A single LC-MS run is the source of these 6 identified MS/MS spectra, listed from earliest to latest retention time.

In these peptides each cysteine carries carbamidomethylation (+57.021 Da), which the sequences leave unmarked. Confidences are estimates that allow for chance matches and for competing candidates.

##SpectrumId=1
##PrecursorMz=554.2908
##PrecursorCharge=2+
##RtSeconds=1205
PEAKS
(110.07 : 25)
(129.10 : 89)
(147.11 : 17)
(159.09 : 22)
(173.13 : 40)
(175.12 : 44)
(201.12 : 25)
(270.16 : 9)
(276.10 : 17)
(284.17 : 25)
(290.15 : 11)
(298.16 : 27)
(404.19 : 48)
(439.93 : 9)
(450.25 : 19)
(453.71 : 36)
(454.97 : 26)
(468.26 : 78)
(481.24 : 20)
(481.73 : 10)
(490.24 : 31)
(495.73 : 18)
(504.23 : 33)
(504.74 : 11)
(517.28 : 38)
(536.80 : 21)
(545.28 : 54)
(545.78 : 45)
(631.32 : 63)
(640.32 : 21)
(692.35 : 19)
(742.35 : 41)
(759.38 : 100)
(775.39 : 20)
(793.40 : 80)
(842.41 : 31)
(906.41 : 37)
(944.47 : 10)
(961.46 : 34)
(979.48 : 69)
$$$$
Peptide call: KWTSHPSHK [99%]
Modified residues: none | Calculated monoisotopic mass: 1106.5621 Da | Bonds covered: 6 of 8 | Protein: Villin-like protein (VILL, O15195) | Species: Homo sapiens | Observed mass: 1106.567 Da
Fragment ions: 147.11 = y1 | 284.17 = y2 | 468.26 = y4 | 692.35 = y6 | 793.40 = y7 | 979.48 = y8 | 490.24 = y8^2 | 640.32 = b5 | 961.46 = b8 | 481.24 = b8^2 | 129.10 = y1-H2O | 450.25 = y4-H2O | 775.39 = y7-H2O | 481.73 = y8-NH3^2 | 298.16 = b2-NH3 | 404.19 = b7-NH3^2 | 545.28 = prec-H2O^2 | 545.78 = prec-NH3^2 | 110.07 = immonium H | 159.09 = immonium W

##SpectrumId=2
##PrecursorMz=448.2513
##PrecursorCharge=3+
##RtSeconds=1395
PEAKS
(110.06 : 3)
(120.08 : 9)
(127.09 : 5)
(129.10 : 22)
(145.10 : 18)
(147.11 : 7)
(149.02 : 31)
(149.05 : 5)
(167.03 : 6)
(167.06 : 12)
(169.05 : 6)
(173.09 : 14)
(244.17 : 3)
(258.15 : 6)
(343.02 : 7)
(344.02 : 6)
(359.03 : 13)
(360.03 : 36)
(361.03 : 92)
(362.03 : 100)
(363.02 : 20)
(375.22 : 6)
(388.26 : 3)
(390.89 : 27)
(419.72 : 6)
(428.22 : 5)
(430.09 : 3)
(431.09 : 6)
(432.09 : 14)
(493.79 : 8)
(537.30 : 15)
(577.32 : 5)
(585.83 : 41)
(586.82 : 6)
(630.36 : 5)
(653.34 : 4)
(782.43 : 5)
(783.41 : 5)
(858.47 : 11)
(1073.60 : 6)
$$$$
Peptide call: ATPSKDINQLQK [99%]
Modified residues: none | Calculated monoisotopic mass: 1341.7252 Da | Bonds covered: 7 of 11 | Protein: Villin-like protein (VILL, O15195) | Species: Homo sapiens | Observed mass: 1341.732 Da
Fragment ions: 147.11 = y1 | 388.26 = y3 | 630.36 = y5 | 858.47 = y7 | 493.79 = y8^2 | 1073.60 = y9 | 537.30 = y9^2 | 585.83 = y10^2 | 390.89 = y10^3 | 173.09 = b2 | 129.10 = y1-H2O | 258.15 = y2-NH3 | 577.32 = y10-NH3^2 | 145.10 = a2 | 428.22 = int PSKD

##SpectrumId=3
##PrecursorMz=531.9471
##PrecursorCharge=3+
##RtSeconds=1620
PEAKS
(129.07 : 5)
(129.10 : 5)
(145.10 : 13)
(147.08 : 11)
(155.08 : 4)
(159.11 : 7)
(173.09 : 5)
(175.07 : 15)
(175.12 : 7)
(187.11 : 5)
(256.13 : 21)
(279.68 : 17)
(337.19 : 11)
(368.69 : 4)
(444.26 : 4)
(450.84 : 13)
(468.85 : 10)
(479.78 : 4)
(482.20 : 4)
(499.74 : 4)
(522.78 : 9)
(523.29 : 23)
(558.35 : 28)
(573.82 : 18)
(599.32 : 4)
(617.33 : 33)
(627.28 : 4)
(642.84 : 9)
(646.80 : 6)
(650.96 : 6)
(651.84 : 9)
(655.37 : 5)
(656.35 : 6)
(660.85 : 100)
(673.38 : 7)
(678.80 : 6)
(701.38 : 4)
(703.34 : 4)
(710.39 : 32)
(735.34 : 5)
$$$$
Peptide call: SSVSSTSATIN[Deamidated]GGLRR [99%]
Modified residues: deamidation on N11 | Calculated monoisotopic mass: 1592.8118 Da | Bonds covered: 10 of 15 | Protein: Villin-like protein (VILL, O15195) | Species: Homo sapiens | Observed mass: 1592.819 Da
Fragment ions: 175.12 = y1 | 558.35 = y5 | 279.68 = y5^2 | 673.38 = y6 | 337.19 = y6^2 | 444.26 = y8^2 | 479.78 = y9^2 | 523.29 = y10^2 | 573.82 = y11^2 | 617.33 = y12^2 | 660.85 = y13^2 | 710.39 = y14^2 | 175.07 = b2 | 656.35 = y6-NH3 | 651.84 = y13-H2O^2 | 701.38 = y14-H2O^2 | 256.13 = b3-H2O | 147.08 = a2 | 145.10 = int AT-CO | 155.08 = int AT-H2O | 159.11 = int SV-CO | 173.09 = int AT | 187.11 = int SV

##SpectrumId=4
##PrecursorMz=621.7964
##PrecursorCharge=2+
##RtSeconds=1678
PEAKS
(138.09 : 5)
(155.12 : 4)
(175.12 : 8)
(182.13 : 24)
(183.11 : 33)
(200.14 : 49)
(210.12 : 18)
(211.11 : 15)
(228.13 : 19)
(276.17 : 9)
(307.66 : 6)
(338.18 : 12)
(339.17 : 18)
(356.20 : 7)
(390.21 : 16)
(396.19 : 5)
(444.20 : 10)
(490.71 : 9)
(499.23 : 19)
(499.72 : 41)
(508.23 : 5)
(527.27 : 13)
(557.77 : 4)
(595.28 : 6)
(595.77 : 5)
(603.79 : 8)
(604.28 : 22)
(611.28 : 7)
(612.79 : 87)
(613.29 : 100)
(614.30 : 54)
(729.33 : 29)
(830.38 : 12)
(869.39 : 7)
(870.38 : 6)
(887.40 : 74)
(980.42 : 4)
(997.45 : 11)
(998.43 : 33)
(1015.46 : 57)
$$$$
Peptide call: QVQGTDSHNTR [99%]
Modified residues: none | Calculated monoisotopic mass: 1241.5749 Da | Bonds covered: 10 of 10 | Protein: Villin-like protein (VILL, O15195) | Species: Homo sapiens | Observed mass: 1241.578 Da
Fragment ions: 175.12 = y1 | 276.17 = y2 | 390.21 = y3 | 527.27 = y4 | 614.30 = y5 | 307.66 = y5^2 | 729.33 = y6 | 830.38 = y7 | 887.40 = y8 | 444.20 = y8^2 | 1015.46 = y9 | 508.23 = y9^2 | 557.77 = y10^2 | 228.13 = b2 | 356.20 = b3 | 869.39 = y8-H2O | 870.38 = y8-NH3 | 997.45 = y9-H2O | 998.43 = y9-NH3 | 499.23 = y9-H2O^2 | 499.72 = y9-NH3^2 | 210.12 = b2-H2O | 211.11 = b2-NH3 | 338.18 = b3-H2O | 339.17 = b3-NH3 | 396.19 = b4-NH3 | 611.28 = b6-H2O | 200.14 = a2 | 612.79 = prec-H2O^2 | 613.29 = prec-NH3^2

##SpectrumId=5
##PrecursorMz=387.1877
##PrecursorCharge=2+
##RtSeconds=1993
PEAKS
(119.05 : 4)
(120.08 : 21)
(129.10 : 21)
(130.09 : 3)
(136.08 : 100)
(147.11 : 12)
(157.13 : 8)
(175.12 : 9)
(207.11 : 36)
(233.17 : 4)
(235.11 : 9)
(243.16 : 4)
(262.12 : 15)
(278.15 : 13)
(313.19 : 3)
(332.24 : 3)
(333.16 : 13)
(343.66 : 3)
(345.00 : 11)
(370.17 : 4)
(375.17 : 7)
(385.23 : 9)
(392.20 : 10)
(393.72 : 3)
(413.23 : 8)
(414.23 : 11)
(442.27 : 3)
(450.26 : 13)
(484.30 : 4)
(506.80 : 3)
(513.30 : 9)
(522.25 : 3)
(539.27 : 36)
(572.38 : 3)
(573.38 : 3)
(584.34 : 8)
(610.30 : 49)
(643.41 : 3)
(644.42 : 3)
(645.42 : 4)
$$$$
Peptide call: YAFNMK [99%]
Modified residues: none | Calculated monoisotopic mass: 772.3578 Da | Bonds covered: 5 of 5 | Observed mass: 772.361 Da
Fragment ions: 147.11 = y1 | 278.15 = y2 | 392.20 = y3 | 539.27 = y4 | 610.30 = y5 | 235.11 = b2 | 129.10 = y1-H2O | 130.09 = y1-NH3 | 375.17 = y3-NH3 | 522.25 = y4-NH3 | 207.11 = a2 | 262.12 = int FN | 333.16 = int AFN | 120.08 = immonium F | 136.08 = immonium Y

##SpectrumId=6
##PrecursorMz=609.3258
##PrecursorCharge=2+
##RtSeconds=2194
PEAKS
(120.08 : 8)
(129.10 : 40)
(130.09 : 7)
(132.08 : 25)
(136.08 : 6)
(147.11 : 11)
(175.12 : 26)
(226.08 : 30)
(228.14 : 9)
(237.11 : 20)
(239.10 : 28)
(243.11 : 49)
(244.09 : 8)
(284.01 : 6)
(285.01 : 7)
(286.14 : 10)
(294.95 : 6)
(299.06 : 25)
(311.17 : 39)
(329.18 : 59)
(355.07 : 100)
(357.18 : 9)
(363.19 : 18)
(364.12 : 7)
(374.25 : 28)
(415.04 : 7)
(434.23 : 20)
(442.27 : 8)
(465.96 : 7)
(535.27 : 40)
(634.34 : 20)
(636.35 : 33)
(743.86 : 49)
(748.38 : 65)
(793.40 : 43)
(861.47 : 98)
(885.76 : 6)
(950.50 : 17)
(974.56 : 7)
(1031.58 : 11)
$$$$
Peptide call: AN[Deamidated]GILNVTATDK [99%]
Modified residues: deamidation on N2 | Calculated monoisotopic mass: 1216.6299 Da | Bonds covered: 9 of 11 | Observed mass: 1216.637 Da
Fragment ions: 147.11 = y1 | 363.19 = y3 | 434.23 = y4 | 535.27 = y5 | 634.34 = y6 | 748.38 = y7 | 861.47 = y8 | 974.56 = y9 | 1031.58 = y10 | 244.09 = b3 | 357.18 = b4 | 129.10 = y1-H2O | 130.09 = y1-NH3 | 226.08 = b3-H2O | 329.18 = a4 | 286.14 = int N[Deamidated]GI

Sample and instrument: Sampled organism(s): Homo sapiens. Fragment ions were generated by HCD.